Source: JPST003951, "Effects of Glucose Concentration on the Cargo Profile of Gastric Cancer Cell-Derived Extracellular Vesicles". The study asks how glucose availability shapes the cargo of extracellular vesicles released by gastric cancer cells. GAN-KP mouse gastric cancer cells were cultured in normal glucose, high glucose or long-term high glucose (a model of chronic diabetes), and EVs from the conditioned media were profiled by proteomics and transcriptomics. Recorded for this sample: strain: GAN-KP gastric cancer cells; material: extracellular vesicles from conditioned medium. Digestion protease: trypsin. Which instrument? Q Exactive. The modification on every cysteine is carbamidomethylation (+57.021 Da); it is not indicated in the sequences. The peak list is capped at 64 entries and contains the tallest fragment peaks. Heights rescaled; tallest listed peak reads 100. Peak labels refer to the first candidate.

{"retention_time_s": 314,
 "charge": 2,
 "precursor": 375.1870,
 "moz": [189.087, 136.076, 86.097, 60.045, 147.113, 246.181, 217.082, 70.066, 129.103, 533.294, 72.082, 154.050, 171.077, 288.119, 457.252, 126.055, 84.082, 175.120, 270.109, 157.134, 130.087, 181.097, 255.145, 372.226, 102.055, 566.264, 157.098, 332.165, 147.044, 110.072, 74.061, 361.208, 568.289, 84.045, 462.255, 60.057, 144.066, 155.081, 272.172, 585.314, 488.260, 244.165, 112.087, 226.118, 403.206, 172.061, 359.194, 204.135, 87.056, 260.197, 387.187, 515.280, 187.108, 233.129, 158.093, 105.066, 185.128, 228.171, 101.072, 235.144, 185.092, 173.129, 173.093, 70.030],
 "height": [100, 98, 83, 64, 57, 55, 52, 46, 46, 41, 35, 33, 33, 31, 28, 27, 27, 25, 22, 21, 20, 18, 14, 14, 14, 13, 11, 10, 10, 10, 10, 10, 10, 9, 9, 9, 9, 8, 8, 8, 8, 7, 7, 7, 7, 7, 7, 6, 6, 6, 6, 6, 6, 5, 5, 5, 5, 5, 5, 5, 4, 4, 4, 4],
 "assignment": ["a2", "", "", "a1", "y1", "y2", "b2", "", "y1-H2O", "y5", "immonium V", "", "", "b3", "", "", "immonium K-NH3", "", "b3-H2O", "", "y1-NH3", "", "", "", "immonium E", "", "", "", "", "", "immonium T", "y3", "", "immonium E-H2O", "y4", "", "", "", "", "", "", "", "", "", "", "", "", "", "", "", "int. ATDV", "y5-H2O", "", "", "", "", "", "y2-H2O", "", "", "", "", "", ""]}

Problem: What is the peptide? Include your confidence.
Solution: SEATDVK (99%)

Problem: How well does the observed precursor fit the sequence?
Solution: Taking 375.1874 as the calculated m/z, the error equals -1.1 ppm.

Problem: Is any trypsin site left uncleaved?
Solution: Count: 0.